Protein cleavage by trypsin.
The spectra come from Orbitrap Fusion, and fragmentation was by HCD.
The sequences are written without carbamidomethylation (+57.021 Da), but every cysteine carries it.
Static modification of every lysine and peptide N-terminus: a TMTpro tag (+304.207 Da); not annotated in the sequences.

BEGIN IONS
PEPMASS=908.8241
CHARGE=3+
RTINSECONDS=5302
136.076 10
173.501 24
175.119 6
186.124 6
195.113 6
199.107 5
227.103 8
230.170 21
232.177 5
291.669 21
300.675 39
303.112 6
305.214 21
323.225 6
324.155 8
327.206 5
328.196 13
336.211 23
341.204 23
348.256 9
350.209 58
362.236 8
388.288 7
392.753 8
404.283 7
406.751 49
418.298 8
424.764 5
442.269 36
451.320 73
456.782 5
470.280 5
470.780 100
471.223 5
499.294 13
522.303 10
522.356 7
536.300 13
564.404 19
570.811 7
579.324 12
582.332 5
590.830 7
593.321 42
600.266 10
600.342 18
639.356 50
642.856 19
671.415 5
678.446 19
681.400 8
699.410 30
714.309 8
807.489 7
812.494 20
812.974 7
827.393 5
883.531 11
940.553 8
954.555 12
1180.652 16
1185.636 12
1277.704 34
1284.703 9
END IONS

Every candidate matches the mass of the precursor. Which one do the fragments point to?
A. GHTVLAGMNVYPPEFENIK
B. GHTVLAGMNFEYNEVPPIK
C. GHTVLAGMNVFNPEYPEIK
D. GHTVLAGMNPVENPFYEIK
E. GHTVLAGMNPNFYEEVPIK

A.

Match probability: 0.99
Peak labels: imm(Y) (136.08); internal-PP (195.11); internal-PE-CO (199.11); internal-PE (227.10); b3-H2O 2+ (291.67); b3 2+ (300.68); internal-GMN (303.11); whole tag (305.21); internal-PPE (324.16); b4-H2O 2+ (341.20); b4 2+ (350.21); b1 (362.24); b5 2+ (406.75); b6 2+ (442.27); y1 (451.32); b7 2+ (470.78); internal-PPEF (471.22); b2 (499.29); b8 2+ (536.30); y2 (564.40); b3-H2O (582.33); y7 2+ (590.83); b9 2+ (593.32); internal-PPEFE (600.27); b3 (600.34); y8 2+ (639.36); b10 2+ (642.86); a4 (671.42); y3 (678.45); b4-H2O (681.40); b4 (699.41); internal-PPEFEN (714.31); y4 (807.49); b5 (812.49); b6 (883.53); b7 (940.55); y5 (954.56); y7 (1180.65); b9 (1185.64); y8 (1277.70); b10 (1284.70)